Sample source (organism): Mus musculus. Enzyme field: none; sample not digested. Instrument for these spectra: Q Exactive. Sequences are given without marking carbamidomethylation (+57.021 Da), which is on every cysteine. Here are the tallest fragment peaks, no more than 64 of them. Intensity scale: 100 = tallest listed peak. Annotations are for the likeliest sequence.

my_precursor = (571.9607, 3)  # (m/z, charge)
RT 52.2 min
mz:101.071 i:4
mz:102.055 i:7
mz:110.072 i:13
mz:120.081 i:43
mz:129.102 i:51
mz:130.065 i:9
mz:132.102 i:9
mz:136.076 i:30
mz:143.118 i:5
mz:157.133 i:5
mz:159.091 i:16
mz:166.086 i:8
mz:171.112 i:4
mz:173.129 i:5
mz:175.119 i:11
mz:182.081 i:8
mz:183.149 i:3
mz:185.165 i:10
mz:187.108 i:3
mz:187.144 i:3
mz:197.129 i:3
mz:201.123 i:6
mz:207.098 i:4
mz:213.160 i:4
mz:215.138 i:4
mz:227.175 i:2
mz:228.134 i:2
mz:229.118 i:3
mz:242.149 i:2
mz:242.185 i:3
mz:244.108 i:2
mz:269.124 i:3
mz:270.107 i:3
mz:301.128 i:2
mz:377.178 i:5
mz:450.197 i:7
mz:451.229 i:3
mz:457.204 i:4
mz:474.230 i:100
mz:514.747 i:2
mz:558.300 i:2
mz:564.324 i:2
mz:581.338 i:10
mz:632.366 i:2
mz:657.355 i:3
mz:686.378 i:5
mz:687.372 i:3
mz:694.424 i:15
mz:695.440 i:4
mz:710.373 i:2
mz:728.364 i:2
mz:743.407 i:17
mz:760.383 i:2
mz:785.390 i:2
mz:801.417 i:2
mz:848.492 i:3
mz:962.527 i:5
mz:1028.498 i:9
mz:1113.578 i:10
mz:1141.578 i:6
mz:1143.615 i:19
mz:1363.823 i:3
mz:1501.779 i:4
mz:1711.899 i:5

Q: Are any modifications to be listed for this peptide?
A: No, none.

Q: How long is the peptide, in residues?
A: Length: 15 residues.

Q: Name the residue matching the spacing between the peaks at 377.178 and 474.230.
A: The gap comes to 97.052. The residue that fits is proline (P), residue mass 97.053.

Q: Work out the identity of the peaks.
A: imm(E) 102.055; imm(W) 159.091; y1 175.119; b2 242.185; internal GWG 301.128; y3 377.178; y4-NH3 457.204; y4 474.230; b9^2+ 514.747; y6 686.378; b6-H2O 710.373; b6 728.364; y7 743.407; b7 785.390; b9 1028.498; a10 1113.578; b10 1141.578

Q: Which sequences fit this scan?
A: LKNWGEGWGLVPSDR (very high)

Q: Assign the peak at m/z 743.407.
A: It is y7 at m/z 743.407: the last 7 residues (GLVPSDR), charge 1+.

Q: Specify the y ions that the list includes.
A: y1, y3, y4, y6 and y7.